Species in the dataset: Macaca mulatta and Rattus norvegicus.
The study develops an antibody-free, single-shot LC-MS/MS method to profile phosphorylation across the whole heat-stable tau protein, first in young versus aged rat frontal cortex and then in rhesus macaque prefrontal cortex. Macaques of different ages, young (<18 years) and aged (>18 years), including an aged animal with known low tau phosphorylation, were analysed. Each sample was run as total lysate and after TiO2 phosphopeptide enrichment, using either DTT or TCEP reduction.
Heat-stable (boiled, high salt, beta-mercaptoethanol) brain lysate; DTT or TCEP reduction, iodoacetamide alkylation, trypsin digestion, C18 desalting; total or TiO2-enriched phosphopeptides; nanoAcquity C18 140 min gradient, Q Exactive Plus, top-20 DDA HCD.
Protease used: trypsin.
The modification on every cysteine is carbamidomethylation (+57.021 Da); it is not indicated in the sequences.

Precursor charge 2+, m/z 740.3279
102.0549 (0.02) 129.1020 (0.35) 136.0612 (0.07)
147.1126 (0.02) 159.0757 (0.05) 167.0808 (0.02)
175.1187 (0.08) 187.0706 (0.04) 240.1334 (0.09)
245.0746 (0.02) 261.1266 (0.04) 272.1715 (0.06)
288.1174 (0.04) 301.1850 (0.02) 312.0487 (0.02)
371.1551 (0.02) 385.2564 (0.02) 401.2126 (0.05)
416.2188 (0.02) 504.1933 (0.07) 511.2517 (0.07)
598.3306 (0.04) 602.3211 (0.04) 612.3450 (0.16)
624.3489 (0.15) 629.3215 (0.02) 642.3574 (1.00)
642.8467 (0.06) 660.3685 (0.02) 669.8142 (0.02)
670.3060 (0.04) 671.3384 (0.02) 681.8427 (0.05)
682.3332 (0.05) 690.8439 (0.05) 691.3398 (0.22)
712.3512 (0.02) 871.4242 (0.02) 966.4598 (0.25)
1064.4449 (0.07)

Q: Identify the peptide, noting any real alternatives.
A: TGEKPNGS(+79.97)VEPER
Confidence in the match: near certain, 98%

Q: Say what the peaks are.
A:
102.0549,immonium E
159.0757,b2
175.1187,y1
288.1174,b3
401.2126,y3
629.3215,y5
691.3398,precursor-H3PO4^2
966.4598,y9-H3PO4
1064.4449,y9

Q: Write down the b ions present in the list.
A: b2 and b3.

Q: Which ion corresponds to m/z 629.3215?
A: m/z 629.3215 corresponds to y5, i.e. the last 5 residues (VEPER), charge 1+.

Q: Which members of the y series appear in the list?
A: y1, y3, y5 and y9.

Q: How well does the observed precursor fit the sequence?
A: theoretical_mz=740.3274; error=+0.7 ppm.